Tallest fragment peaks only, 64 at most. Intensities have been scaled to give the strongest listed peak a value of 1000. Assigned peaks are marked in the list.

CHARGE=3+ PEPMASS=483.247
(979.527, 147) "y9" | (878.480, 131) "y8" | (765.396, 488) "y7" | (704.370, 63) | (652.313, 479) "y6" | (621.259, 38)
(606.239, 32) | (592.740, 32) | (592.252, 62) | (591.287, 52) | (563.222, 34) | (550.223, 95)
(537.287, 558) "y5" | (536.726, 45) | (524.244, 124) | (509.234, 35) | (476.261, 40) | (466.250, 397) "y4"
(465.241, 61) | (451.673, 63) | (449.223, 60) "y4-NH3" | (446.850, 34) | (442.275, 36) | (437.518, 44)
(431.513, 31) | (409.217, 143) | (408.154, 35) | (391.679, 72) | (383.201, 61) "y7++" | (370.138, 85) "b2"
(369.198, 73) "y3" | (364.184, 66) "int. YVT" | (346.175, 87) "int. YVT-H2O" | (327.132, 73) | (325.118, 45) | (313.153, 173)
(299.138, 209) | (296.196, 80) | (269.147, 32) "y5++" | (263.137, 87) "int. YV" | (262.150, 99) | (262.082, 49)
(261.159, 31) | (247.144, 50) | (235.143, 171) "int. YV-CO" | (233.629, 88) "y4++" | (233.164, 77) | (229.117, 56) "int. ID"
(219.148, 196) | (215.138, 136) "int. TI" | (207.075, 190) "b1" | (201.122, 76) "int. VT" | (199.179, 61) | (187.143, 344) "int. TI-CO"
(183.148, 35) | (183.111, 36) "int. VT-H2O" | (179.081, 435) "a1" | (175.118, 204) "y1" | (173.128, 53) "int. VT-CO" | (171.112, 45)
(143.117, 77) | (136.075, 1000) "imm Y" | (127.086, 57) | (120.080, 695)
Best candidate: [Carbamyl]-YYVTIIDAPGHR
Conf.: confident, 99%
Modified residues: carbamylation on the N-terminus | Formula: C66H98N18O19 | Matched intensity: 63% | Measured neutral mass: 1446.719 Da | Residues the ladder does not order: G10-H11

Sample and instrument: organism=Homo sapiens. Sample conditions: run type: fraction series; strain: HEK293; material: cells; dose: 1 mg peptide; fraction: 02. Proteins were digested with trypsin. Method used for fragmentation: HCD.